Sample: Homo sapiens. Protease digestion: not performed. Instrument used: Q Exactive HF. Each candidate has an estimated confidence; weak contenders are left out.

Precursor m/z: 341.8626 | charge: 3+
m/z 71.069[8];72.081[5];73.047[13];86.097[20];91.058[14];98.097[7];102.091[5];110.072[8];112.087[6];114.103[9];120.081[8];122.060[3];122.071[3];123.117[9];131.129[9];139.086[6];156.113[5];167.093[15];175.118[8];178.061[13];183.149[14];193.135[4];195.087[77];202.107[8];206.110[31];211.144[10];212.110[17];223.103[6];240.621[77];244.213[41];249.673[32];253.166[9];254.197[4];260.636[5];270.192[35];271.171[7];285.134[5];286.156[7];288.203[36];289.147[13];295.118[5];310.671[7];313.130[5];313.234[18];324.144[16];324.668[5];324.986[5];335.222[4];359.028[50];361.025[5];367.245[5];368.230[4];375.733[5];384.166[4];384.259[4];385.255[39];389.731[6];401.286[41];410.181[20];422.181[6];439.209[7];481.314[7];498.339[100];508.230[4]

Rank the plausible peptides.
  GHFPSPIRL | 99%

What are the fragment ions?
86.097 is L/I immonium, 110.072 is H immonium, 112.087 is R-17 immonium, 120.081 is F immonium, 167.093 is a2, 195.087 is b2, 249.673 is y4^2, 270.192 is y2-18, 288.203 is y2, 324.144 is b3-18, 367.245 is PIR internal, 384.259 is y3-17, 401.286 is y3, 439.209 is b4, 481.314 is y4-17, 498.339 is y4, 508.230 is b5-18

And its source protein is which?
DNA polymerase delta catalytic subunit (POLD1, P28340), residues 784 to 792.

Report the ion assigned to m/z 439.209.
The annotation at m/z 439.209 is b4, which stands for the first 4 residues (GHFP), charge 1+.

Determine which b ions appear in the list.
b2 and b4.